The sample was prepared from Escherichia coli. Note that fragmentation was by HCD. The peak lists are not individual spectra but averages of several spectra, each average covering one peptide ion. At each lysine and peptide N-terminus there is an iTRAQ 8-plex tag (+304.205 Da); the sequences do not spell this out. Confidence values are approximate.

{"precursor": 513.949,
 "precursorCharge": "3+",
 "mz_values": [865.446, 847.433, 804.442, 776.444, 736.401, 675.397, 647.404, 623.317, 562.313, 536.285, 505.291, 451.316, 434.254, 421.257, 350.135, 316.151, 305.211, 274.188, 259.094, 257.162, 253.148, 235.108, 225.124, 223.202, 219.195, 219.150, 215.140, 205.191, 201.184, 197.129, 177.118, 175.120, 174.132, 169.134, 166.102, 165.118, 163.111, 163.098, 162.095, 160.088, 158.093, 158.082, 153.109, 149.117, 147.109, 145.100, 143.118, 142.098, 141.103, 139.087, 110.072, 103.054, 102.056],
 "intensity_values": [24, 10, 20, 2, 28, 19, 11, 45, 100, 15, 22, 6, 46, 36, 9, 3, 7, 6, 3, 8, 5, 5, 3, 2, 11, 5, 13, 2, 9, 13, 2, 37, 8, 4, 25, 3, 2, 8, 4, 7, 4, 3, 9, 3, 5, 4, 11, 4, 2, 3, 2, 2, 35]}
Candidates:
#1 EAGIELSDFVR, 0.99
Mods: only the fixed ones
Calculated monoisotopic mass: 1538.8247 Da
Explained intensity: 72%
Source protein: NH(3)-dependent NAD(+) synthetase (nadE, P18843)
Order taken from the database: none
Fragment annotation: 102.056 = E immonium, 158.093 = y1-17, 175.120 = y1, 257.162 = y2-17, 274.188 = y2, 305.211 = whole tag, 316.151 = int. LSD, 350.135 = int. SDF, 421.257 = y3, 434.254 = b1, 505.291 = b2, 536.285 = y4, 562.313 = b3, 623.317 = y5, 647.404 = a4, 675.397 = b4, 736.401 = y6, 776.444 = a5, 804.442 = b5, 847.433 = y7-18, 865.446 = y7